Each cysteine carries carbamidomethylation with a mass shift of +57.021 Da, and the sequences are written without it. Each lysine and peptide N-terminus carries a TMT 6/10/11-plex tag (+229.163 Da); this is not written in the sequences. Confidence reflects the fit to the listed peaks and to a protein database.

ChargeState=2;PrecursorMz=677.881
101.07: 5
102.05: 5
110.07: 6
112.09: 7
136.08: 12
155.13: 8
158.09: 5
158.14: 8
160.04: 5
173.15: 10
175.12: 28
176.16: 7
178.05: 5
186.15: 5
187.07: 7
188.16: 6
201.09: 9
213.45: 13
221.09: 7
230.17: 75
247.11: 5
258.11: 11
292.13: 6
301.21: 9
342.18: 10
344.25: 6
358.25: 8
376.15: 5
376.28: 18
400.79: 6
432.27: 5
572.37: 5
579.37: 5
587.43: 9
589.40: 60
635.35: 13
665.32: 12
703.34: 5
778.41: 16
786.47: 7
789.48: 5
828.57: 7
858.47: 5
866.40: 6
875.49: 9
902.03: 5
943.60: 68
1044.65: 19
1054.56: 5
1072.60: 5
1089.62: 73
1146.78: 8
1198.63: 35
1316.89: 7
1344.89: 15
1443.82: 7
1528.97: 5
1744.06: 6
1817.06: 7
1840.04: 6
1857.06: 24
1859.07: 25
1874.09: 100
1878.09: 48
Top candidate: ACQNYLK
Chance of being right: 90%
Elemental formula: C54[13C]8H101N13[15N]2O16S
Theoretical neutral mass: 1353.7481 Da
Intensity explained: 14%
Backbone bonds with an ion: 4 of 6
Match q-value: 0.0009
Source protein: Phosphatidylcholine transfer protein (PCTP, Q9UKL6)
Protein positions: 206-212
Taxon: Homo sapiens
Order taken from the database: C2-N4
Ions assigned:
mz,ion
101.07,immonium Q
136.08,immonium Y
230.17,intact tag
301.21,b1
376.28,y1
703.34,b4
866.40,b5
1054.56,y6

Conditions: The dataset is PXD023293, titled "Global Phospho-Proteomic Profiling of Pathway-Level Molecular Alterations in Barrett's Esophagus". The sample derives from Homo sapiens. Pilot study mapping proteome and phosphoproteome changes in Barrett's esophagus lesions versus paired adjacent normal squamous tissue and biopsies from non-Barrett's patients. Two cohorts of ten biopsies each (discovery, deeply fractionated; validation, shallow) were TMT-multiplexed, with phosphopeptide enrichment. Proteolytic enzyme: trypsin. The data come from Q Exactive HF-X. Fragments with a clear isotope pattern were recalculated as singly charged ions.